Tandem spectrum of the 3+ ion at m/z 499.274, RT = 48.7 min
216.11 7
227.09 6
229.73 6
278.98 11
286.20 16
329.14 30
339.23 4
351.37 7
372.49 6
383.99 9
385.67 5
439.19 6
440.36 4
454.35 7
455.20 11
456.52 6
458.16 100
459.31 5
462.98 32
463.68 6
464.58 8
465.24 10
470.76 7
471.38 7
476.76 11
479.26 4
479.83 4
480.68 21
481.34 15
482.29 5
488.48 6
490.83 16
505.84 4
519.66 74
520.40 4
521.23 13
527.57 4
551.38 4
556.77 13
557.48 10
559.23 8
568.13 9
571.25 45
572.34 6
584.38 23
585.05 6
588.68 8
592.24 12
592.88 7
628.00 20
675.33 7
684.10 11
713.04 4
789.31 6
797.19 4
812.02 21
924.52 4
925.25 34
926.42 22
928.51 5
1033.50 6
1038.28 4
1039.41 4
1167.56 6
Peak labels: 286.20 is y5++; 329.14 is y3+; 383.99 is b5+; 455.20 is b6+; 458.16 is y4+; 459.31 is y4+ isotope; 462.98 is b10++; 464.58 is y8++; 519.66 is b11++; 521.23 is y9++; 556.77 is y10++; 568.13 is b7+; 571.25 is y5+; 572.34 is y5+ isotope; 584.38 is b12++; 592.24 is y11++; 628.00 is y12++; 684.10 is y6+ or y13++; 812.02 is b9+; 925.25 is b10+; 926.42 is b10+ isotope; 1038.28 is b11+; 1167.56 is b12+
Putative peptide: GALAAALDELIEPGR (almost certain)
PTMs: none; Molecular formula: C65H110N18O22; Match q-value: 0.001; Taxon: Halobacterium salinarum; Precursor neutral mass: 1494.800 Da; Order not fixed by the main ion series: G1-L3, D8-E9, P13-R15

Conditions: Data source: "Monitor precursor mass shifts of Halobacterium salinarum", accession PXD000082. The study's record names Halobacterium salinarum and Homo sapiens. The sample: strain: NRC-1; material: gas vesicle-depleted cell lysate; medium: complex Halobacterium medium with trace metals (CM+). enzyme=trypsin. Fragment spectra were generated by CID and measured on LTQ Orbitrap. Fragment masses are of low resolution, good to about 0.5 m/z.